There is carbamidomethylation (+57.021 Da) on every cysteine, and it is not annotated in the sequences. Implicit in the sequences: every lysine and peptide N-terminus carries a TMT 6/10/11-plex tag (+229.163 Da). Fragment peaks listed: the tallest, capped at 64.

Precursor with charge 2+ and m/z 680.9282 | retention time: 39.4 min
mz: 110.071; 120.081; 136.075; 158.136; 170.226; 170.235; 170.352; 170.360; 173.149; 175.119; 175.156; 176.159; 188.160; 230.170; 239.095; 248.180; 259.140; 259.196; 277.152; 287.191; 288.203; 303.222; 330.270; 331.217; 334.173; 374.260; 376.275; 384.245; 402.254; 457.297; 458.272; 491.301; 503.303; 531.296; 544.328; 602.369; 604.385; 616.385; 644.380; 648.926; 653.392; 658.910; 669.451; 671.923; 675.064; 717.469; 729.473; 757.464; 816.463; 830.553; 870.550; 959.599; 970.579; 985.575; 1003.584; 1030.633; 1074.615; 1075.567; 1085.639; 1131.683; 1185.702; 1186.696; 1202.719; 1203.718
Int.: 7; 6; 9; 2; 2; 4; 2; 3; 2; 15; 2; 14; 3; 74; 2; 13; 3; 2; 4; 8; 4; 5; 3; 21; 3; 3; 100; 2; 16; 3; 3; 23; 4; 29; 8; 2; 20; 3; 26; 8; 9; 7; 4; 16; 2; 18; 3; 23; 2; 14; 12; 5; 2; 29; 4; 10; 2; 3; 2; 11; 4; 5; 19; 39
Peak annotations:
m/z 376.275: y1 +K
m/z 491.301: y2 +D
m/z 604.385: y3 +I
m/z 717.469: y4 +L
m/z 830.553: y5 +L
m/z 959.599: y6 +E
m/z 1030.633: y7 +A
m/z 331.217: b1 +T
m/z 402.254: b2 +A
m/z 531.296: b3 +E
m/z 644.380: b4 +L
m/z 757.464: b5 +L
m/z 870.550: b6 +I
m/z 985.575: b7 +D
m/z 384.245: b2-H2O
m/z 303.222: a1
m/z 374.260: a2
m/z 503.303: a3
m/z 616.385: a4
m/z 729.473: a5
m/z 671.923: prec-H2O^2+
m/z 230.170: cleaved tag
Leading candidate: TAELLIDK - 0.99
Elemental formula: C56[13C]8H111N11[15N]2O18
Calculated monoisotopic mass: 1359.8379 Da
Precursor mass error: +2.9 ppm
Share of listed intensity explained: 64%
Cleavages seen: 7 of 7
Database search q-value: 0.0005
Neutral mass: 1359.842 Da

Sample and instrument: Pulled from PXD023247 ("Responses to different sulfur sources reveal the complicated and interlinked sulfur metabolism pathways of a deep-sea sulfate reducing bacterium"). The origin of the sample is Oceanidesulfovibrio marinus. Sample details: run type: fraction series; strain: CS1; material: cells. Proteins were digested with trypsin. Instrument used: Q Exactive Plus. Fragmentation used: HCD.